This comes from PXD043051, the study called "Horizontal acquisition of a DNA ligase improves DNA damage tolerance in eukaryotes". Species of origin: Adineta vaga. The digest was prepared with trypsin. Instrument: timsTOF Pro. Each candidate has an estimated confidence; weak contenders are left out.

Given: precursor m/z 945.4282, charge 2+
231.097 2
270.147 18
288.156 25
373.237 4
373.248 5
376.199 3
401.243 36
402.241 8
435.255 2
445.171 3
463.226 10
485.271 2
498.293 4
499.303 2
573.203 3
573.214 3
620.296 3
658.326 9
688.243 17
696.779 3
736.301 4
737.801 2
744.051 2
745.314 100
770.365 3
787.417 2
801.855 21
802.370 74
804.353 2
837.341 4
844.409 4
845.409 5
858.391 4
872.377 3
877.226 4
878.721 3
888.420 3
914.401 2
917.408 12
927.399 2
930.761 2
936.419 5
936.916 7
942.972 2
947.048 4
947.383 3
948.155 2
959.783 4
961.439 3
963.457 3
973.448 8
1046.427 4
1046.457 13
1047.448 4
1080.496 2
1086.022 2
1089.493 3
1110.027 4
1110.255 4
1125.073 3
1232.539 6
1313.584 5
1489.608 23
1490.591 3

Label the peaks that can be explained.
270.15 b3-18, 288.16 b3, 373.25 a4, 376.20 y4, 401.24 b4, 463.23 y5, 498.29 b5, 573.21 int(PC(cam)WE), 658.33 b6, 688.24 int(PC(cam)WED), 696.78 y12^2+, 736.30 y13-18^2+, 745.31 y13^2+, 801.86 y14^2+, 802.37 y8, 844.41 b7, 858.39 y15^2+, 917.41 y9, 936.42 precursor-18^2+, 936.92 precursor-17^2+, 973.45 b8, 1046.46 y10, 1232.54 y11, 1313.58 b11, 1489.61 y13

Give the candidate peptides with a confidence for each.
{"SSILPC(cam)WEDPQNSSGGR": "very strong, 99%"}

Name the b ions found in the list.
b3, b4, b5, b6, b7, b8 and b11.

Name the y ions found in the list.
y4, y5, y8, y9, y10, y11, y12, y13, y14 and y15.

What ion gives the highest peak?
Peak m/z 745.314 -> y13^2+: the last 13 residues (PCWEDPQNSSGGR), charge 2+.